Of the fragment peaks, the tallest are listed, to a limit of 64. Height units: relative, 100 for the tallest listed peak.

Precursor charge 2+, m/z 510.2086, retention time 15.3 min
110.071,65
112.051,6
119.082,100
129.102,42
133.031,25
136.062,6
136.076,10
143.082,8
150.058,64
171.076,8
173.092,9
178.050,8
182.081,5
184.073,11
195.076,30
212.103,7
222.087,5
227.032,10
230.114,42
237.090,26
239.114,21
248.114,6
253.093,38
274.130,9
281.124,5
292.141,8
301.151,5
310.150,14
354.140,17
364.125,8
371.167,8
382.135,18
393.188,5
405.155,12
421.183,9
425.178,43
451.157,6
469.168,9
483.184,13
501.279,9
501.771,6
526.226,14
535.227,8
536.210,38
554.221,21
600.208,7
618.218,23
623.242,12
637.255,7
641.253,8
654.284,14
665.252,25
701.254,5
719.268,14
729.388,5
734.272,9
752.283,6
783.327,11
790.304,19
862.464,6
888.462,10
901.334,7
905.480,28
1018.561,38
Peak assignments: y(1) +M at 150.058; y(2) +S at 237.090; y(5) +HDE at 618.218; y(6) +T at 719.268; y(7) +A at 790.304; b(2) +TQ at 230.114; b(3) +A at 301.151; b(6) +THD at 654.284; b(7) +E at 783.327; y(5)-H2O at 600.208; y(6)-H2O at 701.254; y(8)-NH3 at 901.334; b(2)-H2O at 212.103; b(6)-NH3 at 637.255; internal ATH-H2O at 292.141; internal ATH at 310.150; internal THD at 354.140; internal HDE-H2O at 364.125; internal HDE at 382.135; internal ATHD at 425.178; internal HDES at 469.168; internal THDE at 483.184; Imm-H at 110.071
First choice: TQATHDESM
Match confidence: 0.99
PTMs: none; Molecular formula: C39H62N12O18S; Monoisotopic mass: 1018.4026 Da; Matched intensity: 41%; Backbone bonds with an ion: 6 of 8; Observed mass: 1018.403 Da; Order not fixed by the main ion series: T1-Q2, H5-D6

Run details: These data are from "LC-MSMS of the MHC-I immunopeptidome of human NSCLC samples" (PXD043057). Taxon: Homo sapiens. The sample: material: lung tumor tissue; clinical group: non-small cell lung carcinoma; extract: MHC class I immunoprecipitation (W6/32), eluted peptides. No protease was added before measurement. Acquisition was done on orbitrap.